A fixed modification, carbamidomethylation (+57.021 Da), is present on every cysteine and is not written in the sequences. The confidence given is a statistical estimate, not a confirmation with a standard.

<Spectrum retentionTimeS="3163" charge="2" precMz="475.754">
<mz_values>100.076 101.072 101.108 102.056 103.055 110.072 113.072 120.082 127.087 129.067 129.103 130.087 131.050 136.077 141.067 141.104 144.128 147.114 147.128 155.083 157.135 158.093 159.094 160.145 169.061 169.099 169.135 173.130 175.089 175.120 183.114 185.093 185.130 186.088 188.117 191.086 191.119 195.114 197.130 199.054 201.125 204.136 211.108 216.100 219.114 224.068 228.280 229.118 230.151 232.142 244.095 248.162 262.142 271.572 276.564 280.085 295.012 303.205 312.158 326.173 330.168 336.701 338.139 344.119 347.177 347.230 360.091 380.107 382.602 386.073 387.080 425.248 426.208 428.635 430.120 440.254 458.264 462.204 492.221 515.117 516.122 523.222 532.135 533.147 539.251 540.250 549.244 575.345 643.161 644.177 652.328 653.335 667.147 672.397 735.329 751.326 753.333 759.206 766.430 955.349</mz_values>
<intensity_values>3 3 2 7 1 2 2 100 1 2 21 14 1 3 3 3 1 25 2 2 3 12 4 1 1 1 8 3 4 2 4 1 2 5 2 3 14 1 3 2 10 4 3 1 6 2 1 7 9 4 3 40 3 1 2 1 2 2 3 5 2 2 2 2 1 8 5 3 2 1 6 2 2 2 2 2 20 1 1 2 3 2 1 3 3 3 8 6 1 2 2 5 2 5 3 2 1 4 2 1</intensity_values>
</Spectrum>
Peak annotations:
101.108: Imm-K
129.103: y1-H2O
130.087: y1-NH3
136.077: Imm-Y
147.114: y1
158.093: a2
169.061: b2-NH3
186.088: b2
262.142: y2
539.251: y4
652.328: y5
Candidate peptides:
- NALLNYDK | very likely
Chemical formula: C42H67N11O14 | Monoisotopic mass: 949.4869 Da | Matched intensity: 18% | Bonds covered: 5 of 7 | Measured neutral mass: 949.493 Da

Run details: Species of origin: Bombyx mori. Sample details: material: whole animal; time: egg, freshly laid (white); stage: egg. Digest: trypsin. Precursors were fragmented using HCD; instrument: Orbitrap Exploris 480.